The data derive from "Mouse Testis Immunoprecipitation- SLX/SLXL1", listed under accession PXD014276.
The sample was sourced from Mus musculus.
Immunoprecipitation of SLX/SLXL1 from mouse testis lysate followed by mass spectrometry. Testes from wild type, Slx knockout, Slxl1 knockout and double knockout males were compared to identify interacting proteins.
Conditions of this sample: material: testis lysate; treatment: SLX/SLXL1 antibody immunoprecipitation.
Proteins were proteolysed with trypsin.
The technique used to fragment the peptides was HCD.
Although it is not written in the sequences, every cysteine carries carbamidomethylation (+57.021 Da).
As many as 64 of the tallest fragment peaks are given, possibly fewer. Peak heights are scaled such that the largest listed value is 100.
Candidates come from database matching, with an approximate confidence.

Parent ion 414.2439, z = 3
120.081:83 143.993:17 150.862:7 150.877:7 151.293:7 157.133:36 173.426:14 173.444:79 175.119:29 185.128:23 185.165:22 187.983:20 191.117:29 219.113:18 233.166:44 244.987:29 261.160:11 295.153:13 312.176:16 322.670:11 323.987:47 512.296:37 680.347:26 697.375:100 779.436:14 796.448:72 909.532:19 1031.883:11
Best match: LAFLVGQSIHR [high, 99%]
Formula: C57H93N17O14
Precursor error: +0.9 ppm
Bonds covered: 7 of 10
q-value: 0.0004
From protein: Piwi-like protein 1 (Piwil1, Q9JMB7)
Order taken from the database: L1-A2, G6-Q7, S8-I9
Explained peaks:
175.119: y1
312.176: y2
512.296: y4
697.375: y6
796.448: y7
909.532: y8
185.128: b2
295.153: y2-NH3
680.347: y6-NH3
157.133: a2
191.117: int(AF-CO)
219.113: int(AF)
233.166: int(FL-CO)
261.160: int(FL)
120.081: imm F